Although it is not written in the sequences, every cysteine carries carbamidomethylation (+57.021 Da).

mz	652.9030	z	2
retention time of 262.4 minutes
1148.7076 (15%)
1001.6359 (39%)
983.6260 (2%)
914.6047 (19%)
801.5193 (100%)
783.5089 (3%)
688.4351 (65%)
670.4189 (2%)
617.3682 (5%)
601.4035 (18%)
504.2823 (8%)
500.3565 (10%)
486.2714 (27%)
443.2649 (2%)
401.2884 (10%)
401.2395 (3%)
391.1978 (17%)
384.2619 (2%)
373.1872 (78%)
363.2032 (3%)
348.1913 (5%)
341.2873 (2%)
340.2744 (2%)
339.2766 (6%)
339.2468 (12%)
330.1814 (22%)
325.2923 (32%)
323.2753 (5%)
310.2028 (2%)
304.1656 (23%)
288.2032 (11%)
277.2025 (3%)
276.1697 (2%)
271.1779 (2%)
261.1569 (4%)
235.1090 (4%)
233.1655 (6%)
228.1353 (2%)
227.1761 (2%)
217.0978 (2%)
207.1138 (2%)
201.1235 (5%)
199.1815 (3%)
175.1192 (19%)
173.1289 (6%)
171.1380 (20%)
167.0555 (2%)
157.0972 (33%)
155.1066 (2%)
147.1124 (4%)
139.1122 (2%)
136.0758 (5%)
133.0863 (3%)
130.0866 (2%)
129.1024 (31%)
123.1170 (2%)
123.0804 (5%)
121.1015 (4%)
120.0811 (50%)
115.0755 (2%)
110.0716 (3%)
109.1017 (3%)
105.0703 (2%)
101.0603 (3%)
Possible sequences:
1. (carb)-LFSILSTVLLR: 99%
Mods: carbamylation on the N-terminus; Calculated mass: 1303.7864 Da; Precursor error: +3.9 ppm; Explained intensity: 82%; Cleavages seen: 10 of 10; Protein match: Dynein axonemal assembly factor 5 (DNAAF5, Q86Y56); Position in protein: 625-635; Protein's organism: Homo sapiens; Precursor neutral mass: 1303.791 Da; Stretches of unproven order: none
Ions assigned:
* 120.0811 = immonium F
* 129.1024 = a1
* 157.0972 = b1
* 173.1289 = int. SI-CO
* 175.1192 = y1
* 199.1815 = int. IL-CO
* 201.1235 = int. SI
* 207.1138 = int. FS-CO
* 217.0978 = int. FS-H2O
* 227.1761 = int. IL
* 235.1090 = int. FS
* 271.1779 = y2-NH3
* 276.1697 = a2
* 288.2032 = y2
* 304.1656 = b2
* 330.1814 = int. FSI-H2O
* 348.1913 = int. FSI
* 363.2032 = a3
* 373.1872 = b3-H2O
* 384.2619 = y3-NH3
* 391.1978 = b3
* 401.2395 = int. SILS
* 401.2884 = y3
* 486.2714 = b4-H2O
* 500.3565 = y4
* 504.2823 = b4
* 601.4035 = y5
* 617.3682 = b5
* 670.4189 = y6-H2O
* 688.4351 = y6
* 783.5089 = y7-H2O
* 801.5193 = y7
* 914.6047 = y8
* 983.6260 = y9-H2O
* 1001.6359 = y9
* 1148.7076 = y10

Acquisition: The sample analysed here came from Homo sapiens. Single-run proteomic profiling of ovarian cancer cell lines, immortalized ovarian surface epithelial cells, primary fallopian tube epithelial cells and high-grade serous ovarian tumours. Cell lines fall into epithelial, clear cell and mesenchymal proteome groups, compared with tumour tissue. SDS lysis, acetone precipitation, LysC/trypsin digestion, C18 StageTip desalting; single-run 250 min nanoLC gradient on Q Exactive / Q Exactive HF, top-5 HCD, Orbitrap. Digested with trypsin. Fragmentation = HCD.